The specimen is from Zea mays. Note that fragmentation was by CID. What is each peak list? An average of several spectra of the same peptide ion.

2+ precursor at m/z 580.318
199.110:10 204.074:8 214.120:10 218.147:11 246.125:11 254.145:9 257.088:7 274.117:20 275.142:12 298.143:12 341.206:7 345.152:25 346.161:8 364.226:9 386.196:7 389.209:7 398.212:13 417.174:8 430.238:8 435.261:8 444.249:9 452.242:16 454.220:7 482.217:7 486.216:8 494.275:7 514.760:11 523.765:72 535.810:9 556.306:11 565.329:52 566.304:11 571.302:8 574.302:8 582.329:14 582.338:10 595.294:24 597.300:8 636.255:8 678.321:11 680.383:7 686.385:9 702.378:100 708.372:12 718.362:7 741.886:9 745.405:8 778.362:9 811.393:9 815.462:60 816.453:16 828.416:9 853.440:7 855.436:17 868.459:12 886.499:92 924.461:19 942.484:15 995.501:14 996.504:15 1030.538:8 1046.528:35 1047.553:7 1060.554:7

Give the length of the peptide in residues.
Residues: 10.

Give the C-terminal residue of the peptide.
That is lysine (K).

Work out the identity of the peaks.
y2 = 218.147; y4 = 452.242; y5 = 565.329; y6 = 702.378; y7 = 815.462; y8 = 886.499; y9 = 1046.528; y9^2+ = 523.765; b2 = 274.117; b3 = 345.152; b5 = 595.294; b5^2+ = 298.143; b6 = 708.372; b7 = 855.436; y9-H2O^2+ = 514.760; b8-H2O = 924.461; b9-H2O = 995.501; a2 = 246.125; a6 = 680.383; p-H2O^2+ = 571.302; internal-LHL = 364.226; internal-HLF = 398.212; internal-ALHL = 435.261; b3 iso1 = 346.161; y7 iso1 = 816.453; b9-H2O iso1 = 996.504

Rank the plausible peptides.
* LC[+57.0215]ALHLFSAK - 99%

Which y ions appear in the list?
y2, y4, y5, y6, y7, y8 and y9.